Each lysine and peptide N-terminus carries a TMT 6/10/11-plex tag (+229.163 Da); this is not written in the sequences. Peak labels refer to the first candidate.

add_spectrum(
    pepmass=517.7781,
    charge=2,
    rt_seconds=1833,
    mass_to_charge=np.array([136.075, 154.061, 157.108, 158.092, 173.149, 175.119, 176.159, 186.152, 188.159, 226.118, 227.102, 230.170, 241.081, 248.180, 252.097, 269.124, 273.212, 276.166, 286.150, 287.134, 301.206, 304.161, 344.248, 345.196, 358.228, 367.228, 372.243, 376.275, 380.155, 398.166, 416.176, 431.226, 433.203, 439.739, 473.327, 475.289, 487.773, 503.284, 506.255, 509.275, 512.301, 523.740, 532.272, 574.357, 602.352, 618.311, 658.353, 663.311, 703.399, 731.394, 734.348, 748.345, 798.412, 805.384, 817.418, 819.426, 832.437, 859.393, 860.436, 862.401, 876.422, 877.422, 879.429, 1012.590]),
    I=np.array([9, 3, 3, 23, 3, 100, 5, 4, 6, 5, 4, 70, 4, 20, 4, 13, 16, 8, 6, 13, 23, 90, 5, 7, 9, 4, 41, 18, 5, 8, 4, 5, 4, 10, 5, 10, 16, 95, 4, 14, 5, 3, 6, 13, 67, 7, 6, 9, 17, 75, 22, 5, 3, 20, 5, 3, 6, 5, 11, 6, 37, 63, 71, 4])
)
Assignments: 175.119 (y1), 304.161 (y2), 433.203 (y3), 532.272 (y4), 663.311 (y5), 734.348 (y6), 301.206 (b1), 372.243 (b2), 503.284 (b3), 602.352 (b4), 731.394 (b5), 860.436 (b6), 157.108 (y1-H2O), 158.092 (y1-NH3), 286.150 (y2-H2O), 287.134 (y2-NH3), 416.176 (y3-NH3), 273.212 (a1), 344.248 (a2), 475.289 (a3), 574.357 (a4), 703.399 (a5), 832.437 (a6), 230.170 (tag ion)
Putative peptide: AAMVEER
Est. probability: 0.99
PTMs: only the fixed ones; Elemental formula: C40[13C]4H76N11[15N]O14S; Theoretical neutral mass: 1033.5429 Da; Precursor error: -1.2 ppm; Matched intensity: 62%; Bond coverage: 6 of 6; Order not fixed by the main ion series: none

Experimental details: Species sampled: Drosophila melanogaster. Sample details: run type: fraction series; strain: w1118; material: thorax (skeletal muscle), male; mixed conditions: age 1 week and 8 weeks; fraction: 4. Peptides were generated by digestion with trypsin. The instrument was Orbitrap Fusion, and the fragmentation method was HCD.